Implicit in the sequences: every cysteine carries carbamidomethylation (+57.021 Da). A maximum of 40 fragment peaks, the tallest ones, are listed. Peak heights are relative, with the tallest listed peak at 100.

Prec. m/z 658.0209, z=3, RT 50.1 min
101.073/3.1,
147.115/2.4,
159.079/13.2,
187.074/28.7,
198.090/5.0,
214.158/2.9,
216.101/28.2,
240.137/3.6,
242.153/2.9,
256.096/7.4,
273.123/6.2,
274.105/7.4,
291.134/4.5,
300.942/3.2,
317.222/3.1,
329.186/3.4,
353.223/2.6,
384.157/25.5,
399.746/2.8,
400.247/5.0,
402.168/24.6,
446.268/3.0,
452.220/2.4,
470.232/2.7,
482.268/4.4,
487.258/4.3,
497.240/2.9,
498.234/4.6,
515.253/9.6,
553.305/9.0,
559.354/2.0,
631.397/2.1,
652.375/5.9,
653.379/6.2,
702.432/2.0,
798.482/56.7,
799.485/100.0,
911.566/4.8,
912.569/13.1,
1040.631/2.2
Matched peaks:
101.073 imm. Q
147.115 y1
317.222 y3
399.746 y8 2+
446.268 y4
559.354 y5
798.482 y8
911.566 y9
Ranking:
#1 M(ox)AQAGGKDASQIPAALEAVK: fairly confident
PTMs: oxidation on M1
Molecular formula: C83H142N24O29S
Calculated monoisotopic mass: 1971.0095 Da
Intensity explained: 18%
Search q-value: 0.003
Protein: Alanine--tRNA ligase (alaS, A0A1D2KAI1)
Organism: Brochothrix thermosphacta
Termini: one end was not made by the enzyme

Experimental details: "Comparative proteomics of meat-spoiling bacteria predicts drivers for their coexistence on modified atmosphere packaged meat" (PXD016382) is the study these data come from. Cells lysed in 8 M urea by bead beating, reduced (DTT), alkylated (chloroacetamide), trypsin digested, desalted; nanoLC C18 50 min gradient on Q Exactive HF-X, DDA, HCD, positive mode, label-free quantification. The sample: material: bacterial cells; medium: meat simulation medium; time: exponential growth phase. The enzyme used for digestion was trypsin. Acquisition details: instrument Q Exactive HF-X, fragmentation HCD.